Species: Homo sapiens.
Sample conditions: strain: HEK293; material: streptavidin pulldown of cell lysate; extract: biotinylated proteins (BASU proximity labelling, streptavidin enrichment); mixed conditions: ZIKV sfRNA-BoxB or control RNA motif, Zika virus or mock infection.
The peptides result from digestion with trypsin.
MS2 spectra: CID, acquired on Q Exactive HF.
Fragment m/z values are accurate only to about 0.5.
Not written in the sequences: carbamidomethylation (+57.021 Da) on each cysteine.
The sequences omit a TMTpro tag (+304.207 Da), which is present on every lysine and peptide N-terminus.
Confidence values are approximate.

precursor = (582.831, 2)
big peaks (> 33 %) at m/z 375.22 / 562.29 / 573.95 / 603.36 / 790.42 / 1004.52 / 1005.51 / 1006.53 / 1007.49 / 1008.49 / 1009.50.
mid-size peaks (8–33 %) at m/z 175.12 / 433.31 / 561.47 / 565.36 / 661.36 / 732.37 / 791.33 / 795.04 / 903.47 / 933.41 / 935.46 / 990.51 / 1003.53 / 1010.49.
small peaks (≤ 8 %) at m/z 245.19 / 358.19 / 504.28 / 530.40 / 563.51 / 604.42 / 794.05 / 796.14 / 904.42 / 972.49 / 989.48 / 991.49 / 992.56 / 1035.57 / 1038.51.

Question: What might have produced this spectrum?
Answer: QEVEISR, 99%

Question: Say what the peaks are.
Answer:
y1 175.12
y2-NH3 245.19
y3-NH3 358.19
y3 375.22
b1 433.31
y4 504.28
b2 562.29
p-H2O++ 573.95
y5 603.36
y5 isotope 604.42
b3 661.36
y6 732.37
b4 790.42
b4 isotope 791.33
b5 903.47
b5 isotope 904.42
b6-H2O 972.49
b6 990.51
b6 isotope 991.49

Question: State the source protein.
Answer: Ubiquitin carboxyl-terminal hydrolase 10 (USP10, Q14694), residues 665 to 671.

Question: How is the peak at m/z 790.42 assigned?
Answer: The peak at m/z 790.42 comes from b4, that is, the first 4 residues (QEVE), charge 1+.

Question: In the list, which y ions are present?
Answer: y1, y3, y4, y5 and y6.

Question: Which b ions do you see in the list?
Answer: b1, b2, b3, b4, b5 and b6.